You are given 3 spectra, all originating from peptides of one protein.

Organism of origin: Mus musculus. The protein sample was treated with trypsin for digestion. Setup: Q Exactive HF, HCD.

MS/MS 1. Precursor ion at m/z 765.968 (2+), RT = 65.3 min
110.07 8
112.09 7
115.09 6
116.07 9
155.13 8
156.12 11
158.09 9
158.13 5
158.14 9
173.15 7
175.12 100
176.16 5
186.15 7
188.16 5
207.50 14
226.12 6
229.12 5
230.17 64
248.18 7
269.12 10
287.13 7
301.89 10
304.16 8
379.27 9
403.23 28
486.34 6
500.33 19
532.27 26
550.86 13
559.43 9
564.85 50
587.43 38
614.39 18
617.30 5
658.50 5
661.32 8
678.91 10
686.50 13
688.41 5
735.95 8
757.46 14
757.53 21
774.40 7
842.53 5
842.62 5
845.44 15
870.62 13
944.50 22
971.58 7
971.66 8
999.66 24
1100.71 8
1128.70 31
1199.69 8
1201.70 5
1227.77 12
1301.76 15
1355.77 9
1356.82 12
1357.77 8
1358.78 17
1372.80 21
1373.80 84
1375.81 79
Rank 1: (tmt)-K(tmt)VALEEVER
P(correct): 99%
Could also be: nothing close
Ions assigned:
imm(R-NH3)	112.09
y1-NH3+	158.09
y1+	175.12
int EV	229.12
whole tag	230.17
y2-NH3+	287.13
y2+	304.16
y3+	403.23
b5++	500.33
y4+	532.27
a1+	559.43
b6++	564.85
b1+	587.43
b7++	614.39
a2+	658.50
y5+	661.32
b8++	678.91
b2+	686.50
p-NH3++	757.46
b3+	757.53
y6+	774.40
a4+	842.62
y7+	845.44
b4+	870.62
y8+	944.50
a5+	971.66
b5+	999.66
a6+	1100.71
b6+	1128.70
b7+	1227.77
b8+	1356.82

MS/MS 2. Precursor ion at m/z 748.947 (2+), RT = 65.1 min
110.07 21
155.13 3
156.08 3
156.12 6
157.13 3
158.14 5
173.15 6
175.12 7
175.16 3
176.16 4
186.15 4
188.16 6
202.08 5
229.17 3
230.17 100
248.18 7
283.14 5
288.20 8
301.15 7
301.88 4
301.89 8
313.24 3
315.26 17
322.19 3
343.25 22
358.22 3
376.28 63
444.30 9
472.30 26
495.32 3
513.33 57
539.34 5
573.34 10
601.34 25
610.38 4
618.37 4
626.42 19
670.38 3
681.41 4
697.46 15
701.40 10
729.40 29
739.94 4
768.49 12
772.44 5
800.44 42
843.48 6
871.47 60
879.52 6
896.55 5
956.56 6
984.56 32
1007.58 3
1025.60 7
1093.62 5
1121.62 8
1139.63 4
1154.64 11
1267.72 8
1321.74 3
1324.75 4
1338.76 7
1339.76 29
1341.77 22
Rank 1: (tmt)-LEEQAALHK(tmt)
P(correct): 99%
Could also be: nothing close
Ions assigned:
imm(H)	110.07
whole tag	230.17
a1+	315.26
int ALH	322.19
b1+	343.25
y1+	376.28
a2+	444.30
b2+	472.30
y2-H2O+	495.32
y2+	513.33
a3+	573.34
b3+	601.34
y3+	626.42
y4+	697.46
a4+	701.40
b4+	729.40
p-H2O++	739.94
y5+	768.49
a5+	772.44
b5+	800.44
a6+	843.48
b6+	871.47
y6-NH3+	879.52
y6+	896.55
a7+	956.56
b7+	984.56
y7-H2O+	1007.58
y7+	1025.60
a8+	1093.62
b8+	1121.62
y8+	1154.64

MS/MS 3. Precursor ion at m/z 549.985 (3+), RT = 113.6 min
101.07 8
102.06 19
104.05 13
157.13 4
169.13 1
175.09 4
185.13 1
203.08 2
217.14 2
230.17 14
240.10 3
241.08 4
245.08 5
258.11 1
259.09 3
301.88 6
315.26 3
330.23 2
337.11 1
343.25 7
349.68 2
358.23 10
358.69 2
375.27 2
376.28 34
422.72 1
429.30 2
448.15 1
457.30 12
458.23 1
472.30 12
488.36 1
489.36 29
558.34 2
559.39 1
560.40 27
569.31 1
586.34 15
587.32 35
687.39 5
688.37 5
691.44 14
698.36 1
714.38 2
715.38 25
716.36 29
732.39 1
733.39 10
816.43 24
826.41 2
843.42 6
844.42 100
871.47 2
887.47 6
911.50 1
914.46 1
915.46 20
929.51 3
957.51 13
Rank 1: (tmt)-QVEEEIMALK(tmt)
P(correct): 99%
Could also be: nothing close
Ions assigned:
imm(Q)	101.07
imm(E)	102.06
imm(M)	104.05
int AL-CO	157.13
int MA-CO	175.09
int AL	185.13
int MA	203.08
whole tag	230.17
int EE-H2O	241.08
int EE	259.09
a1+	330.23
b1+	358.23
y1+	376.28
a2+	429.30
b2+	457.30
y2+	489.36
a3+	558.34
y3+	560.40
b3-NH3+	569.31
b3+	586.34
y8-H2O++	587.32
a4+	687.39
y4+	691.44
b4-NH3+	698.36
b4+	715.38
a5+	816.43
b5-H2O+	826.41
b5+	844.42
a6+	929.51
b6+	957.51

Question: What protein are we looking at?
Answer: Plectin (Plec, Q9QXS1).